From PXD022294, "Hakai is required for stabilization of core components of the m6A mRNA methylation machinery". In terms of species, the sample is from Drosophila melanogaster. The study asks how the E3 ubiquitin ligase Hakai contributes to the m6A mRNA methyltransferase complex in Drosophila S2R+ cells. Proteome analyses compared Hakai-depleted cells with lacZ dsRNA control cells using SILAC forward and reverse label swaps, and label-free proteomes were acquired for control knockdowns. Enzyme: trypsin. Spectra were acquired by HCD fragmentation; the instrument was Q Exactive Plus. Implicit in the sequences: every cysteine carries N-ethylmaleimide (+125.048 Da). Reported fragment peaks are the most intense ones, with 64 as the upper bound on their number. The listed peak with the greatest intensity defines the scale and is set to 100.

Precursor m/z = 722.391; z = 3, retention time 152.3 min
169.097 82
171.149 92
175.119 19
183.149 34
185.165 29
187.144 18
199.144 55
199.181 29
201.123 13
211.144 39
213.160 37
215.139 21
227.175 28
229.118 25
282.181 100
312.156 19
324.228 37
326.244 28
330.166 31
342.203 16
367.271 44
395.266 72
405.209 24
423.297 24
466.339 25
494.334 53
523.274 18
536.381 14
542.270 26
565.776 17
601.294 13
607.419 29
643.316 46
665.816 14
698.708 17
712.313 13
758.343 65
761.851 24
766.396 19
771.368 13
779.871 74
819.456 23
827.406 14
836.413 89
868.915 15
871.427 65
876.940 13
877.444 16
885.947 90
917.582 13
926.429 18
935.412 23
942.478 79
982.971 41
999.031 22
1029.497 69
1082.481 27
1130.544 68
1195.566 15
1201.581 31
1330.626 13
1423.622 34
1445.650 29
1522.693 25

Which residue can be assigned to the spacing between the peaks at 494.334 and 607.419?
A residue mass of 113.084, that of leucine or isoleucine (L/I), matches the observed gap of 113.085.

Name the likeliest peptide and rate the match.
#1 APIIVLLDEATSALDTHTER, near certain

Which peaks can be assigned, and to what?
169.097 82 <b(2)>
171.149 92 <?>
175.119 19 <y(1)>
183.149 34 <internal-PI-CO>
185.165 29 <internal-IV-CO>
187.144 18 <?>
199.144 55 <?>
199.181 29 <internal-II-CO>
201.123 13 <internal-LD-CO>
211.144 39 <internal-PI>
213.160 37 <internal-IV>
215.139 21 <?>
227.175 28 <internal-II>
229.118 25 <internal-LD>
282.181 100 <b(3)>
312.156 19 <internal-LDT-H2O>
324.228 37 <internal-PII>
326.244 28 <internal-IIV>
330.166 31 <internal-LDT>
342.203 16 <internal-LLD>
367.271 44 <a(4)>
395.266 72 <b(4)>
405.209 24 <y(3)>
423.297 24 <internal-PIIV>
466.339 25 <a(5)>
494.334 53 <b(5)>
523.274 18 <?>
536.381 14 <internal-PIIVL>
542.270 26 <y(4)>
565.776 17 <y(10) 2+>
601.294 13 <y(11) 2+>
607.419 29 <b(6)>
643.316 46 <y(5)>
665.816 14 <y(12) 2+>
698.708 17 <y(19) 3+>
712.313 13 <?>
758.343 65 <y(6)>
761.851 24 <?>
766.396 19 <?>
771.368 13 <?>
779.871 74 <y(14) 2+>
819.456 23 <?>
827.406 14 <y(15)-H2O 2+>
836.413 89 <y(15) 2+>
868.915 15 <?>
871.427 65 <y(7)>
876.940 13 <y(16)-H2O 2+>
877.444 16 <y(16)-H2O 2+ M+1>
885.947 90 <y(16) 2+>
917.582 13 <?>
926.429 18 <?>
935.412 23 <?>
942.478 79 <?>
982.971 41 <?>
999.031 22 <y(18) 2+>
1029.497 69 <y(9)>
1082.481 27 <?>
1130.544 68 <y(10)>
1195.566 15 <?>
1201.581 31 <y(11)>
1330.626 13 <y(12)>
1423.622 34 <?>
1445.650 29 <y(13)>
1522.693 25 <?>